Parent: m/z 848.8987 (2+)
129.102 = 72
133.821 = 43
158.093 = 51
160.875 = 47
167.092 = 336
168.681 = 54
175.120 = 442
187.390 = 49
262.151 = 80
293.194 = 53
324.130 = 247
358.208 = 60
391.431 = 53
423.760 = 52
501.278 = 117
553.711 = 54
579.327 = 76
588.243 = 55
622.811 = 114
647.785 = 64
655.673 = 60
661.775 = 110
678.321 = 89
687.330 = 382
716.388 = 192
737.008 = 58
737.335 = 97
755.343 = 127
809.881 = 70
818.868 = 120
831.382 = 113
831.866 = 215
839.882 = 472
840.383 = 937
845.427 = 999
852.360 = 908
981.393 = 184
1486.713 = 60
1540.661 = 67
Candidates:
1) (cam)-HEERQDEHGFISR (prob. 40%)
2) H(cam)EERQDEHGFISR (prob. 20%)
3) HE(cam)ERQDEHGFISR (prob. 10%)
The peaks do not settle the modification site.
Marked peaks for the leading candidate: 845.427 y7, 840.383 p-NH3 2+, 852.360 b6, 839.882 p-H2O 2+, 175.120 y1, 687.330 y11 2+, 167.092 a1, 324.130 b2, 716.388 y6, 981.393 b7, 622.811 y10 2+, 661.775 b10 2+, 737.335 b5, 678.321 y11-H2O 2+, 262.151 y2, 579.327 y5, 358.208 y3-NH3, 588.243 b9 2+, 158.093 y1-NH3

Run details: Derived from Homo sapiens. For digestion, trypsin was used. Instrument and fragmentation method: Q Exactive, HCD.